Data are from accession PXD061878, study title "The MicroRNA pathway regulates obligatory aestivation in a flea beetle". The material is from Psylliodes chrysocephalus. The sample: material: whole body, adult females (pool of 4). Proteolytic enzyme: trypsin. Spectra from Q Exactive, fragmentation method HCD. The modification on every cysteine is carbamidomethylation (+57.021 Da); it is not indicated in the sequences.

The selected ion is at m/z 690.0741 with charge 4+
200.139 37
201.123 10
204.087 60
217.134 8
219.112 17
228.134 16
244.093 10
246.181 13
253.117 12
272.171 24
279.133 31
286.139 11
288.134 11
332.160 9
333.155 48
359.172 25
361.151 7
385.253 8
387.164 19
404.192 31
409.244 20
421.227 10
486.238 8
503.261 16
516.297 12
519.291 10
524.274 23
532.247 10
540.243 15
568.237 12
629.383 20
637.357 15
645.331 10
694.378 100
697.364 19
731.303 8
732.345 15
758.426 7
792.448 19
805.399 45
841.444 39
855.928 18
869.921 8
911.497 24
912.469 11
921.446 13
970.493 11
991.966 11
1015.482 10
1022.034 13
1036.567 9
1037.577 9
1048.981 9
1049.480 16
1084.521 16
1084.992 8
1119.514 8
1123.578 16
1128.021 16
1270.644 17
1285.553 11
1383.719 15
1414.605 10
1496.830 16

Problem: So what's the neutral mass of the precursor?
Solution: From (m/z − 1.00728) × 4 we get 2756.267 Da.

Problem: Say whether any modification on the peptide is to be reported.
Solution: No modification to report.

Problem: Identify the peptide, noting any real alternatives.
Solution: ANFAVSANDEFQHELNEFGLDYVK (high, 98%)

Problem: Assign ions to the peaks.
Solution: y_2+ (246.18), y_3+ (409.24), y_4+ (524.27), y_5+ (637.36), y_6+ (694.38), y_7+ (841.44), y_7++ (421.23), y_8+ (970.49), y_9+ (1084.52), y_14++ (869.92), y_16++ (991.97), y_17++ (1048.98), y_19++ (1128.02), b_3+ (333.16), b_4+ (404.19), b_5+ (503.26), y_19-NH3++ (1119.51), b_4-NH3+ (387.16), b_5-NH3+ (486.24), b_13-NH3+ (1414.61), GLD internal (286.14), y_17++ 13C (1049.48)

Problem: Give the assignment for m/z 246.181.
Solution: The signal at m/z 246.181 is annotated y_2+: the last 2 residues (VK), charge 1+.

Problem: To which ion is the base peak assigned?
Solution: That's y_6+ at m/z 694.378, in other words the last 6 residues (GLDYVK), charge 1+.

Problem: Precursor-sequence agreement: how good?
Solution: Theoretical m/z = 690.0752, thus error = -1.6 ppm.

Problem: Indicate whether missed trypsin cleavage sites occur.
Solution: Count: 0.